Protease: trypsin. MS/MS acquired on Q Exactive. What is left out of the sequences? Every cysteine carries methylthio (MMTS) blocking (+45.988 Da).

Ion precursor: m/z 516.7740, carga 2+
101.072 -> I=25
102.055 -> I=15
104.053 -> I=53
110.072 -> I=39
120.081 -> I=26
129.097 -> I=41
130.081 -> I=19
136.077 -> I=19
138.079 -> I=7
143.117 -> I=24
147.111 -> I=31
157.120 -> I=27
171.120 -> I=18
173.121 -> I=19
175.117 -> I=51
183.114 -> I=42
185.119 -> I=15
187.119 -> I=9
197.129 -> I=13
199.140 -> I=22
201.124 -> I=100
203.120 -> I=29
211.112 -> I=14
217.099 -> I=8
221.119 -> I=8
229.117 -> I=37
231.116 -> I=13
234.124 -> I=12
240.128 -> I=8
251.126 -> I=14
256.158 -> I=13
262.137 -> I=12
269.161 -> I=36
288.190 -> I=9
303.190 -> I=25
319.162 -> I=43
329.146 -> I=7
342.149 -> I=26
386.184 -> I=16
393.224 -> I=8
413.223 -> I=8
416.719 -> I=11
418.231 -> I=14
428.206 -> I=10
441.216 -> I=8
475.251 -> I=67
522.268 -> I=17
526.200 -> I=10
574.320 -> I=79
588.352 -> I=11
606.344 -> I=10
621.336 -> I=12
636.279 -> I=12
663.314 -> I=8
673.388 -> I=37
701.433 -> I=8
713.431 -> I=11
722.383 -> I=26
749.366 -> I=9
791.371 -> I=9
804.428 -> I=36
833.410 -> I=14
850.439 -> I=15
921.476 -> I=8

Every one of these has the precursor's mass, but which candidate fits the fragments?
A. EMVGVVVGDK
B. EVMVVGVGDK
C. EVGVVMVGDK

Option B. Looking at matched b and y ions, we get 5 for A, 9 for B and 6 for C.

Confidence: very strong, 99%
Fragment assignments:
- a1+, 102.055
- imm. M, 104.053
- y1+, 147.111
- a2+, 201.124
- b2+, 229.117
- y2+, 262.137
- y3+, 319.162
- GVGD internal, 329.146
- b3-H2O+, 342.149
- y4+, 418.231
- b4-H2O+, 441.216
- y5+, 475.251
- y6+, 574.320
- y7+, 673.388
- y8+, 804.428